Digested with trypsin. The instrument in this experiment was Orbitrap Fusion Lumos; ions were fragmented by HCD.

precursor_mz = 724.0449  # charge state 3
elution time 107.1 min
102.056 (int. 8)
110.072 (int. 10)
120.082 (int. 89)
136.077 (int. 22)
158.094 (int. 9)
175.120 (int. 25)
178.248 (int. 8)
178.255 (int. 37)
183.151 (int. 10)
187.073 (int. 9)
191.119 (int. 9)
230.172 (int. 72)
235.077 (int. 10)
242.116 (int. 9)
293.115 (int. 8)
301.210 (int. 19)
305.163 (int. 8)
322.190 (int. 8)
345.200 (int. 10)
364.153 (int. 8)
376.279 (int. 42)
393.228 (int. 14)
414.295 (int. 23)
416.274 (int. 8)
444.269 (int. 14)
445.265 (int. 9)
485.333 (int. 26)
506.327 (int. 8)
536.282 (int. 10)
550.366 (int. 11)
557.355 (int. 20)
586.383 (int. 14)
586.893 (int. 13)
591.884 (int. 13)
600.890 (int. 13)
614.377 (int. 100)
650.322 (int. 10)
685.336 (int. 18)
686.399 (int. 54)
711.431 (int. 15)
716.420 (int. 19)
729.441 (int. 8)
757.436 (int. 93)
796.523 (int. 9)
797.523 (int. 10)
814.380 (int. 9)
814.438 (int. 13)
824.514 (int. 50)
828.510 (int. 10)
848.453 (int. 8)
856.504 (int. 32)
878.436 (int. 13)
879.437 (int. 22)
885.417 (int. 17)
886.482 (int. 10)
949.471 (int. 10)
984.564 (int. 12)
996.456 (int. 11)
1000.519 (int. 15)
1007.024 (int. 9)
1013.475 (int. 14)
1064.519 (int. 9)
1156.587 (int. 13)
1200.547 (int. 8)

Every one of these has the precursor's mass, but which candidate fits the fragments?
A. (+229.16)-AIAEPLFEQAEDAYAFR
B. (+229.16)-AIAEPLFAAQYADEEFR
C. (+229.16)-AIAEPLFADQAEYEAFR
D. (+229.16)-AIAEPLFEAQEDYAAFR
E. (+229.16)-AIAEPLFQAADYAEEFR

C ((+229.16)-AIAEPLFADQAEYEAFR).

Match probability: 99%
Identified fragments: imm E at 102.056 | imm F at 120.082 | imm Y at 136.077 | y1-NH3 at 158.094 | y1 at 175.120 | whole tag at 230.172 | b1 at 301.210 | y2-NH3 at 305.163 | y2 at 322.190 | internal AEY at 364.153 | y3 at 393.228 | b2 at 414.295 | b3 at 485.333 | a4 at 586.383 | b4 at 614.377 | y5 at 685.336 | b5 at 711.431 | a6 at 796.523 | y6 at 814.380 | b6 at 824.514 | y7 at 885.417 | y8-NH3 at 996.456 | y8 at 1013.475